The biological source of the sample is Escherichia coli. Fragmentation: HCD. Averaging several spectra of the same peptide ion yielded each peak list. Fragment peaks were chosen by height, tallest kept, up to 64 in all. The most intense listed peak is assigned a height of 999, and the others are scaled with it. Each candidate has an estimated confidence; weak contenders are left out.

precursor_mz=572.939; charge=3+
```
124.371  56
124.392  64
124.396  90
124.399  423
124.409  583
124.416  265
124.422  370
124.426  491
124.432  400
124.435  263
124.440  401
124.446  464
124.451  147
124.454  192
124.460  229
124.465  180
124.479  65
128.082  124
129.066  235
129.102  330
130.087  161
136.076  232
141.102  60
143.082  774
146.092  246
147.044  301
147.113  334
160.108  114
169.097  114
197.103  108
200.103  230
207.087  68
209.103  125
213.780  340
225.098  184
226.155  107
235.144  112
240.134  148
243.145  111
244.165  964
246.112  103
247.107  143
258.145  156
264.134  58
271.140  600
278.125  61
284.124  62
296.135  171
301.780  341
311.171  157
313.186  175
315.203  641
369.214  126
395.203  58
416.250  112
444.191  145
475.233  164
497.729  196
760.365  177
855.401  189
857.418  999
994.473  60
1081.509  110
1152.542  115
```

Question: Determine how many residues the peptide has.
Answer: Residue count: 16.

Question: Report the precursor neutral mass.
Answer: Take the m/z, subtract 1.00728, multiply what remains by 3, and you get 1715.795 Da.

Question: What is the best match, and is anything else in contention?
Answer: AAQYV(+31.99)ASHPGEVC(+57.02)PAK
Posterior probability: 0.98

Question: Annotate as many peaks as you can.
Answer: y(1)-H2O = 129.102 | y(1)-NH3 = 130.087 | Y immonium = 136.076 | b(2) = 143.082 | y(1) = 147.113 | a(3) = 243.145 | b(3) = 271.140 | ASH-H2O internal = 278.125 | PGE internal = 284.124 | ASH internal = 296.135 | y(3) = 315.203 | y(4) = 475.233 | y(7) = 760.365 | y(8) = 857.418 | y(9) = 994.473 | y(10) = 1081.509 | y(11) = 1152.542

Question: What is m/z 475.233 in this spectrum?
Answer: Peak at m/z 475.233, assigned y(4): the last 4 residues (CPAK), charge 1+.

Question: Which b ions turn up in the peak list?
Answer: b2 and b3.

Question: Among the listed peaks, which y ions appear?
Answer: y1, y3, y4, y7, y8, y9, y10 and y11.